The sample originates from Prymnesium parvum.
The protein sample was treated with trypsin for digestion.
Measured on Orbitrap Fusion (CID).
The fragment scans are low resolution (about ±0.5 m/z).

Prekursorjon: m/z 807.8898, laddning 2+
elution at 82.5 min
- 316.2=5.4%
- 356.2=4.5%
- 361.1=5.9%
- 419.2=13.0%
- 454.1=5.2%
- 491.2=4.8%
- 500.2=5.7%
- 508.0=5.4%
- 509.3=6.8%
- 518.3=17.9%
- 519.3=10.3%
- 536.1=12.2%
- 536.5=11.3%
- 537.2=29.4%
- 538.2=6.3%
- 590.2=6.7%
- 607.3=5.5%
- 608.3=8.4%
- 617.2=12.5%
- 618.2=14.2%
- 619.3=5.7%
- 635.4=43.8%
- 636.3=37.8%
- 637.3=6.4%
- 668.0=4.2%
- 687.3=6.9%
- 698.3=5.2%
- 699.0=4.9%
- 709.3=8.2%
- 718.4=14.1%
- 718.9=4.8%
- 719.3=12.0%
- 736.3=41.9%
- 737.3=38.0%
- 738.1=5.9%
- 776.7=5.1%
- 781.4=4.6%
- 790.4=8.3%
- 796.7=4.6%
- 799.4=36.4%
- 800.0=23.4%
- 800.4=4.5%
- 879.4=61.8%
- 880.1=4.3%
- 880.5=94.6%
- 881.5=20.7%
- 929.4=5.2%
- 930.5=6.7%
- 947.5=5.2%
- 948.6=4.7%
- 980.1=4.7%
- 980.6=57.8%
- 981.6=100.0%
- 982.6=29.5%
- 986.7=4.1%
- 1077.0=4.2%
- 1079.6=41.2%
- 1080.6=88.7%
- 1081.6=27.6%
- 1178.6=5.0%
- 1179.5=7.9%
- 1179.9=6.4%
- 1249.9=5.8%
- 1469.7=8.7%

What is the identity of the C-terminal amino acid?
K, that is, lysine.

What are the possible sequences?
1. GYSEVVTPNMYNLK [almost certain, 99%]

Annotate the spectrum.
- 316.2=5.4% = unassigned
- 356.2=4.5% = y3-H2O
- 361.1=5.9% = unassigned
- 419.2=13.0% = b4-H2O
- 454.1=5.2% = unassigned
- 491.2=4.8% = unassigned
- 500.2=5.7% = unassigned
- 508.0=5.4% = unassigned
- 509.3=6.8% = unassigned
- 518.3=17.9% = b5-H2O
- 519.3=10.3% = unassigned
- 536.1=12.2% = b5
- 536.5=11.3% = unassigned
- 537.2=29.4% = y4
- 538.2=6.3% = y4 13C
- 590.2=6.7% = unassigned
- 607.3=5.5% = a6
- 608.3=8.4% = unassigned
- 617.2=12.5% = b6-H2O
- 618.2=14.2% = unassigned
- 619.3=5.7% = unassigned
- 635.4=43.8% = b6
- 636.3=37.8% = unassigned
- 637.3=6.4% = unassigned
- 668.0=4.2% = unassigned
- 687.3=6.9% = unassigned
- 698.3=5.2% = unassigned
- 699.0=4.9% = unassigned
- 709.3=8.2% = unassigned
- 718.4=14.1% = b7-H2O
- 718.9=4.8% = unassigned
- 719.3=12.0% = unassigned
- 736.3=41.9% = b7
- 737.3=38.0% = unassigned
- 738.1=5.9% = unassigned
- 776.7=5.1% = unassigned
- 781.4=4.6% = unassigned
- 790.4=8.3% = unassigned
- 796.7=4.6% = unassigned
- 799.4=36.4% = parent-H2O^2+
- 800.0=23.4% = unassigned
- 800.4=4.5% = unassigned
- 879.4=61.8% = y7
- 880.1=4.3% = unassigned
- 880.5=94.6% = unassigned
- 881.5=20.7% = unassigned
- 929.4=5.2% = b9-H2O
- 930.5=6.7% = b9-NH3
- 947.5=5.2% = b9
- 948.6=4.7% = unassigned
- 980.1=4.7% = unassigned
- 980.6=57.8% = y8
- 981.6=100.0% = unassigned
- 982.6=29.5% = unassigned
- 986.7=4.1% = unassigned
- 1077.0=4.2% = unassigned
- 1079.6=41.2% = y9
- 1080.6=88.7% = unassigned
- 1081.6=27.6% = unassigned
- 1178.6=5.0% = y10
- 1179.5=7.9% = unassigned
- 1179.9=6.4% = unassigned
- 1249.9=5.8% = unassigned
- 1469.7=8.7% = unassigned